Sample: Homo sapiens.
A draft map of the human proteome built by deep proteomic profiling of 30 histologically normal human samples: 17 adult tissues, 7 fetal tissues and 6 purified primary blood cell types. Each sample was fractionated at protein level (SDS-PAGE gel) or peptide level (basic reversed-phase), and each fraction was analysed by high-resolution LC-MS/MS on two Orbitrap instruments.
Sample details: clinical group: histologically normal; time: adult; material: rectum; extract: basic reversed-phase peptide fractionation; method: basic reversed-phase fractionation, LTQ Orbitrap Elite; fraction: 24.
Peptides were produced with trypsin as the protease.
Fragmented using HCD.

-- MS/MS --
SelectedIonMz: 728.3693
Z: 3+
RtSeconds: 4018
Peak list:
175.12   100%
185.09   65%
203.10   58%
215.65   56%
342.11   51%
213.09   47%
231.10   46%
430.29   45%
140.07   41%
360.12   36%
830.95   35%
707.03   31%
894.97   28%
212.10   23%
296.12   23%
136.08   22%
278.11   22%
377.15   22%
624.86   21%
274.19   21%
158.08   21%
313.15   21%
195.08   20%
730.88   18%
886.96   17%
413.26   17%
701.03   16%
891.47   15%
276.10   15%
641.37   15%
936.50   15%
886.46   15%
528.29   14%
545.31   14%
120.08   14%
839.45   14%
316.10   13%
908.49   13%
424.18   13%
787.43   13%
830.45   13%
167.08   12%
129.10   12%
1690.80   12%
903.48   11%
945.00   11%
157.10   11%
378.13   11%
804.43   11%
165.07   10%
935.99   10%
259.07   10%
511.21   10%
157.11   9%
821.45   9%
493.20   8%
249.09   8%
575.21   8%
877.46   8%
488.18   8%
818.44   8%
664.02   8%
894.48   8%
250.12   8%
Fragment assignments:
| m/z | ion |
|---|---|
| 175.12 | y(1) |
| 203.10 | a(2) |
| 215.65 | y(3)++ |
| 213.09 | b(2)-H2O |
| 231.10 | b(2) |
| 430.29 | y(3) |
| 360.12 | b(3)-H2O |
| 830.95 | y(14)-NH3++ |
| 707.03 | parent-CH4SO+++ |
| 894.97 | y(15)-NH3++ |
| 136.08 | Y immonium |
| 377.15 | internal-TM(ox)Q |
| 624.86 | y(10)++ |
| 274.19 | y(2) |
| 730.88 | y(12)-NH3++ |
| 413.26 | y(3)-NH3 |
| 891.47 | y(7)-NH3 |
| 276.10 | internal-M(ox)Q |
| 641.37 | y(5)-NH3 |
| 528.29 | y(4)-NH3 |
| 545.31 | y(4) |
| 839.45 | y(14)++ |
| 908.49 | y(7) |
| 787.43 | y(13)-NH3++ |
| 830.45 | y(14)-H2O++ |
| 903.48 | y(15)++ |
| 378.13 | b(3) |
| 804.43 | y(6)-NH3 |
| 157.11 | y(1)-H2O |
| 821.45 | y(6) |
| 249.09 | internal-TM(ox) |
| 575.21 | b(5)-H2O |
| 488.18 | b(4)-H2O |
| 894.48 | y(15)-H2O++ |
Proposed sequence: ETM(ox)QSLNDRLASYLDRVR - 0.99
PTMs: oxidation on M3
Elemental formula: C90H151N29O32S
Precursor error: +2.7 ppm
Explained intensity: 61%
Bonds covered: 10 of 17
Taxon: Homo sapiens
Measured neutral mass: 2182.086 Da